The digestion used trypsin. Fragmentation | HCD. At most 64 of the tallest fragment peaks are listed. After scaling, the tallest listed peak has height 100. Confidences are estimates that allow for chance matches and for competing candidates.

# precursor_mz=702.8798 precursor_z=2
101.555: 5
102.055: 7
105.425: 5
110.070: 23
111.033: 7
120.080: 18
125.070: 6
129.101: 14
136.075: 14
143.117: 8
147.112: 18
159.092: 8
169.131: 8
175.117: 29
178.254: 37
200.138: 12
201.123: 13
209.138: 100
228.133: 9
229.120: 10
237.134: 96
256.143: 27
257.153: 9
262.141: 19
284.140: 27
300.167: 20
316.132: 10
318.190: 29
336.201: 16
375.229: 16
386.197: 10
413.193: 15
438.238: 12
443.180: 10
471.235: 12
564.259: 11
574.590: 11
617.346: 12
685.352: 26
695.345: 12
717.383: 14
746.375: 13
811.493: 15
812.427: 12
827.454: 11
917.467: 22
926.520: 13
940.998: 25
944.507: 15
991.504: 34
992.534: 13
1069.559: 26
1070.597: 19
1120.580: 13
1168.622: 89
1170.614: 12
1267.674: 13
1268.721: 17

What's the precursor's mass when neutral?
It is 1403.745 Da, since (m/z − 1.00728) × 2 gives that value.

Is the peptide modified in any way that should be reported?
No, none to report.

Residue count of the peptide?
Residues: 12.

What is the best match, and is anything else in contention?
HVVSFFAELLDK, probability 99%

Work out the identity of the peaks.
209.138 = a2; 237.134 = b2; 1168.622 = y10; 318.190 = b3-H2O; 1069.559 = y9; 110.070 = immonium H; 917.467 = b8; 262.141 = y2; 147.112 = y1; 120.080 = immonium F; 336.201 = b3; 375.229 = y3; 129.101 = y1-H2O; 717.383 = b6; 201.123 = int. LD-CO; 1267.674 = y11; 617.346 = y5; 229.120 = int. LD; 102.055 = immonium E